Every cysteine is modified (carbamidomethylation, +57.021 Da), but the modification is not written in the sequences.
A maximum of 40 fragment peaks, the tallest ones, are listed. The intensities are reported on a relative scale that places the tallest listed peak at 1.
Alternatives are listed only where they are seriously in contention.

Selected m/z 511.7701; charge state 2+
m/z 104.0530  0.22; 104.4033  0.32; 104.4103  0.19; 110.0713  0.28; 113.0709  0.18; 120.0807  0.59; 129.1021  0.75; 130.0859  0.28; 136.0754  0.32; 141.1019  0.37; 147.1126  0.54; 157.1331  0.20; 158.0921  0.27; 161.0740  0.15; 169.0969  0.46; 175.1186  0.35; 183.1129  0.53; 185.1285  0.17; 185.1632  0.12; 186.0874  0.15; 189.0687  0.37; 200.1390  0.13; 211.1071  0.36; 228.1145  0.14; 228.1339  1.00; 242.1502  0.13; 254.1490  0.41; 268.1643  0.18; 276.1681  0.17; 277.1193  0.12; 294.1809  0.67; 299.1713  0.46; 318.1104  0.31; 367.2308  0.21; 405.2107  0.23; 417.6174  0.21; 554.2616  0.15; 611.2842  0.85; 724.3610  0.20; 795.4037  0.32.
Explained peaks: 228.1339 is b2, 611.2842 is y5, 129.1021 is y1-H2O, 294.1809 is y2, 120.0807 is imm(F), 147.1126 is y1, 299.1713 is b3, 189.0687 is internal-GM, 211.1071 is b2-NH3, 795.4037 is y7, 318.1104 is internal-GME, 130.0859 is y1-NH3, 158.0921 is internal-NA-CO, 405.2107 is y3-H2O, 104.0530 is imm(M), 157.1331 is internal-AI-CO, 724.3610 is y6, 276.1681 is y2-H2O, 185.1285 is internal-AI, 186.0874 is internal-NA, 161.0740 is internal-GM-CO, 554.2616 is y4, 242.1502 is internal-AIG, 200.1390 is a2, 277.1193 is internal-EF
Rank 1: LNAIGMEFK
Confidence: firm
Competing matches: none found
PTMs: none | Molecular formula: C46H75N11O13S | Share of listed intensity explained: 67% | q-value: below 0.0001 | From protein: Amidophosphoribosyltransferase (purF, A0ABR4RI67) | Protein positions: 351-359 | Organism: Bordetella bronchiseptica | Residues the ladder does not order: L1-N2, M6-E7

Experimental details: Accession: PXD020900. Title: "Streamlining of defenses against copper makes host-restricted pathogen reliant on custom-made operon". Organism(s): Bordetella bronchiseptica. The sample: material: cells; medium: Stainer-Scholte medium. The peptides result from digestion with trypsin. Acquisition was done on Q Exactive.